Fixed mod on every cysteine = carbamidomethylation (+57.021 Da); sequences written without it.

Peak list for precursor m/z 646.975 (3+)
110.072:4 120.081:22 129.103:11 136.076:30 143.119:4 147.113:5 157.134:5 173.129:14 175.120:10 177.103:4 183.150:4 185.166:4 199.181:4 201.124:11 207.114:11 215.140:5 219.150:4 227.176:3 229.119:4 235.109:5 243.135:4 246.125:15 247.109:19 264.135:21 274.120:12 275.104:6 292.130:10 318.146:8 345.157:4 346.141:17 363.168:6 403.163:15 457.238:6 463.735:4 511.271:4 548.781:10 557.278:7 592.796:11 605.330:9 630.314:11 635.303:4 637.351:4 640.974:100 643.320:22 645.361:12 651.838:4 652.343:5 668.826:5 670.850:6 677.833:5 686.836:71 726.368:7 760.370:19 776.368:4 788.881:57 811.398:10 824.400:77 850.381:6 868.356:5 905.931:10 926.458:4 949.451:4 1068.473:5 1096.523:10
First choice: QYAGFSTAAESNAFYRR (prob. 0.99)
Mods: none | Elemental formula: C86H123N25O27 | Matched intensity: 69% | Bonds covered: 10 of 16
Annotated peaks:
120.08,immonium F
136.08,immonium Y
175.12,y1
207.11,int YA-CO
235.11,int YA
264.14,a2
274.12,b2-H2O
275.10,b2-NH3
292.13,b2
345.16,b3-H2O
346.14,b3-NH3
363.17,b3
403.16,b4-NH3
457.24,y7++
557.28,y9++
592.80,y10++
640.97,prec-H2O+++
643.32,y11++
677.83,y12-H2O++
686.84,y12++
760.37,y13++
788.88,y14++
824.40,y15++
905.93,y16++
1096.52,y9-NH3

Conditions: Conditions of this sample: organism: mouse cecal microbiota; treatment: 100% U-13C glucose labelling; medium: deoxygenated M9 medium with 0.3 g/L sodium thioglycolate; setting: anaerobic incubation. The digesting enzyme was trypsin. For these measurements the instrument was Orbitrap Fusion Lumos and fragmentation was done by HCD.